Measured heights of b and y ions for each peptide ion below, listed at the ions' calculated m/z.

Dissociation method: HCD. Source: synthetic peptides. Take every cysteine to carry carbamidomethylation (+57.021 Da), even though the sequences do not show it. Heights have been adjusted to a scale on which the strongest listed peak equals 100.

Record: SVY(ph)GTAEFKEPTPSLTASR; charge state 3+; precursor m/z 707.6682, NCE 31
175.119 -- 6 y1+
187.108 -- 30 b2+
262.151 -- 2 y2+
333.188 -- 6 y3+
366.206 -- 34 y7++
416.730 -- 2 y8++
430.137 -- 19 b3+
434.236 -- 13 y4+
465.256 -- 9 y9++
487.159 -- 2 b4+
547.320 -- 9 y5+
588.207 -- 2 b5+
593.825 -- 7 y11++
596.750 -- 5 b10++
634.352 -- 13 y6+
667.359 -- 10 y12++
731.405 -- 81 y7+
731.880 -- 4 y13++
767.399 -- 10 y14++
788.286 -- 6 b7+
817.923 -- 7 y15++
832.452 -- 9 y8+
846.434 -- 22 y16++
929.505 -- 100 y9+
967.948 -- 89 y17++
1058.548 -- 30 y10+
1186.643 -- 7 y11+
1192.492 -- 6 b10+
1333.711 -- 6 y12+

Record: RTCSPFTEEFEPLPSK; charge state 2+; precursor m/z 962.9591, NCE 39
147.113 -- 30 y1+
234.145 -- 57 y2+
331.198 -- 100 y3+
418.187 -- 5 b3+
505.219 -- 13 b4+
541.334 -- 7 y5+
749.340 -- 15 b6+
850.388 -- 10 b7+
979.430 -- 20 b8+
1108.473 -- 41 b9+
1255.541 -- 8 b10+
1384.584 -- 25 b11+

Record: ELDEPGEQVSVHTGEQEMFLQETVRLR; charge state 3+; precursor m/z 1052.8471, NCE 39
175.119 -- 100 y1+
243.134 -- 18 b2+
288.203 -- 26 y2+
322.714 -- 9 y5++
358.161 -- 26 b3+
644.420 -- 19 y5+
646.861 -- 11 y10++
773.463 -- 10 y6+
868.443 -- 19 y14++
901.521 -- 17 y7+
918.967 -- 23 y15++
987.497 -- 34 y16++
1037.031 -- 10 y17++
1080.547 -- 26 y18++
1130.081 -- 9 y19++

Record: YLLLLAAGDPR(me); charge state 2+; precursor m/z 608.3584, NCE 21
277.155 -- 31 b2+
286.187 -- 100 y2+
357.201 -- 1 y7++
390.239 -- 43 b3+
401.214 -- 6 y3+
413.743 -- 2 y8++
458.236 -- 45 y4+
470.285 -- 15 y9++
503.323 -- 47 b4+
526.827 -- 1 y10++
529.273 -- 47 y5+
600.310 -- 92 y6+
616.407 -- 39 b5+
687.444 -- 32 b6+
713.394 -- 62 y7+
758.481 -- 28 b7+
815.503 -- 7 b8+
826.478 -- 29 y8+
930.529 -- 29 b9+
939.562 -- 24 y9+

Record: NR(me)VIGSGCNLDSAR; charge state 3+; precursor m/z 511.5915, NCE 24
175.119 -- 2 y1+
246.156 -- 4 y2+
281.153 -- 3 y5++
321.190 -- 3 b6++
333.188 -- 30 y3+
338.175 -- 4 y6++
384.235 -- 13 b3+
418.190 -- 15 y7++
429.716 -- 4 b8++
448.215 -- 100 y4+
486.738 -- 18 b9++
497.319 -- 33 b4+
543.280 -- 27 b10++
554.341 -- 21 b5+
561.299 -- 42 y5+
641.373 -- 26 b6+
675.342 -- 57 y6+
698.394 -- 32 b7+
709.862 -- 4 y13++
835.373 -- 11 y7+
858.425 -- 20 b8+
892.394 -- 4 y8+
972.468 -- 24 b9+

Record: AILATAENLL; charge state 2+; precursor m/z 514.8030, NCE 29
132.102 -- 95 y1+
185.128 -- 100 b2+
245.186 -- 46 y2+
298.213 -- 40 b3+
369.250 -- 21 b4+
470.297 -- 15 b5+
541.334 -- 14 b6+
670.377 -- 24 b7+
784.420 -- 40 b8+
844.477 -- 5 y8+
897.504 -- 22 b9+